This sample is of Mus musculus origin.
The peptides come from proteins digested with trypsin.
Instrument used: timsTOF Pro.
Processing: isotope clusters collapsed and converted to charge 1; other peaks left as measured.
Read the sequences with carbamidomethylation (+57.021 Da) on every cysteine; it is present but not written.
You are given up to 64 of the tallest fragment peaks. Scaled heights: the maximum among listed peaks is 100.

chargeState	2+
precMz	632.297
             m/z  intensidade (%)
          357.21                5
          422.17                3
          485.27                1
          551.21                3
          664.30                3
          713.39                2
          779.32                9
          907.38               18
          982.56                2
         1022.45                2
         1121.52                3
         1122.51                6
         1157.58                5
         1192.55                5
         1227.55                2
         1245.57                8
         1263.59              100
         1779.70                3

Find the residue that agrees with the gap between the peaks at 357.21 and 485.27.
A gap of 128.06 fits glutamine (Q), residue mass 128.06.

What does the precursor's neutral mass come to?
The expression (m/z − 1.00728) × 2 evaluates to 1262.579 Da.

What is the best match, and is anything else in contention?
1) AAK[hydroxyisobutyryl]QDLECDK | very likely

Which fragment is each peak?
parent (1263.59) | y7 (907.38) | y6 (779.32) | y9 (1192.55) | b3 (357.21) | y8 (1121.52) | y5 (664.30) | y4 (551.21) | y3 (422.17) | b6 (713.39) | b4 (485.27)

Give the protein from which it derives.
Cingulin-like protein 1 (Cgnl1, Q6AW69), residues 1106 to 1115.

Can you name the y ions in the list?
y3, y4, y5, y6, y7, y8 and y9.